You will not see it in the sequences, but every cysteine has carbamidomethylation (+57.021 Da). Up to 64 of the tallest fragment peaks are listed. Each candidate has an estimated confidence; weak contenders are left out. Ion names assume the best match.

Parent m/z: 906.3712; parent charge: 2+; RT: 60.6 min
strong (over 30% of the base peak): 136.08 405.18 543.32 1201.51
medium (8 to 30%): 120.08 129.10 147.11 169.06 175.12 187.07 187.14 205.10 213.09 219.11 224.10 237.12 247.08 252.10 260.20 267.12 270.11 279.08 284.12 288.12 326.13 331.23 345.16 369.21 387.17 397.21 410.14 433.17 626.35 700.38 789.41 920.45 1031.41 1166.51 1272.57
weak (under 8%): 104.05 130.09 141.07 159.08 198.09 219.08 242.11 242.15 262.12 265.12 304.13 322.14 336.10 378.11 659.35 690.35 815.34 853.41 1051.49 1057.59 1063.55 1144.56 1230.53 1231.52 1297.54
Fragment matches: y1 at 147.11, y2 at 260.20, y3 at 331.23, y5 at 543.32, y6 at 690.35, y7 at 853.41, y10 at 1230.53, b2 at 187.07, b3 at 288.12, y1-H2O at 129.10, y1-NH3 at 130.09, y6-CH4SO at 626.35, y7-CH4SO at 789.41, b2-H2O at 169.06, b3-H2O at 270.11, b4-H2O at 433.17, a2 at 159.08, int. PDA at 284.12, int. GTY-H2O at 304.13, int. GTY at 322.14, int. MDM at 378.11, int. PDAL at 397.21, int. YMD at 410.14, Imm-M at 104.05, Imm-Y at 136.08
Peptide: EGTYMDMMYM(ox)PDALK - secure, 98%
Modifications: oxidation on M10
Precursor error: -0.4 ppm
Source protein: NAD-dependent epimerase/dehydratase domain-containing protein (HMPREF9195_00877, A0AA87NRU9)
Protein positions: 206-220

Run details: Conditions of this sample: material: cell pellet. The protease here was trypsin. Spectrometer: Q Exactive.